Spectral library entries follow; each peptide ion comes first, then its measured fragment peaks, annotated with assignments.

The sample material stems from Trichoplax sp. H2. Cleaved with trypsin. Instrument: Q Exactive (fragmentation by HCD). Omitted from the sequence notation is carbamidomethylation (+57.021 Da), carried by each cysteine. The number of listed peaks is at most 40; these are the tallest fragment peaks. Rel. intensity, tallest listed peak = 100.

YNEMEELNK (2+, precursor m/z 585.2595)
84.04 7 imm(E-H2O)
84.08 15 imm(K-NH3)
86.10 36 imm(L/I)
87.06 6 imm(N)
96.75 5
102.06 6 imm(E)
119.05 4
120.08 19
127.09 10
129.10 25 y1-H2O
130.09 9 y1-NH3
136.08 100 imm(Y)
147.11 18 y1
155.08 9
175.12 10
191.08 26
195.09 5
218.15 7
219.08 23
219.15 5
226.12 6
228.13 7 LN internal
233.09 17
250.12 5 a2
259.09 4 EE internal
261.09 12 b2-NH3
261.16 13 y2
278.11 21 b2
348.12 7
374.24 8 y3
390.13 9 b3-NH3
407.15 5 b3
445.17 8
503.28 5 y4
632.33 11 y5
708.33 10
763.36 10 y6
821.42 8
827.47 5
892.41 11 y7
P(correct): 99%

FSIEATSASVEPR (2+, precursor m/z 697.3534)
96.76 43
101.07 13
102.06 20 imm(E)
120.08 89 imm(F)
129.10 100
130.09 11
131.12 48
136.08 37
147.11 51
159.09 32
173.13 20 SI-CO internal
175.12 40 y1
189.09 21 TS internal
201.12 66 SI internal
207.11 17 a2
215.14 16 IE-CO internal
225.12 13 IE-H2O internal
231.10 36
235.11 52 b2
242.15 87
243.13 32 IE internal
246.37 14
272.17 92 y2
314.17 16 IEA internal
330.18 46 b3-H2O
587.31 19 y5
658.34 39 y6
676.35 13
745.37 39 y7
807.39 12 b8
846.43 80 y8
917.48 69 y9
918.46 35
925.45 11
936.43 14
948.50 16
1019.54 14
1046.50 62 y10
1047.50 18
1166.52 12
P(correct): 99%

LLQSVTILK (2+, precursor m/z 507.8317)
72.08 11 imm(V)
74.06 2 imm(T)
84.04 9 imm(Q-NH3)
84.08 8 imm(K-NH3)
86.10 100 imm(L/I)
101.07 13 imm(Q)
110.07 7
120.08 15
129.10 14 y1-H2O
130.09 5 y1-NH3
136.08 6
143.12 2
147.11 9 y1
173.13 3 VT-CO internal
175.12 3
183.11 3 VT-H2O internal
185.16 2
191.12 3
197.13 3 TI-H2O internal
199.18 44 a2
201.12 4 VT internal
215.14 3 TI internal
218.15 3
227.17 13 b2
242.15 4 LQ internal
260.20 6 y2
373.28 3 y3
381.18 3
383.23 3
385.74 3 y7-H2O^2
399.19 3
474.33 5 y4
485.31 3
494.26 1
573.40 2 y5
660.43 10 y6
771.46 7 y7-NH3
788.49 9 y7
789.48 3
901.57 2 y8
P(correct): 99%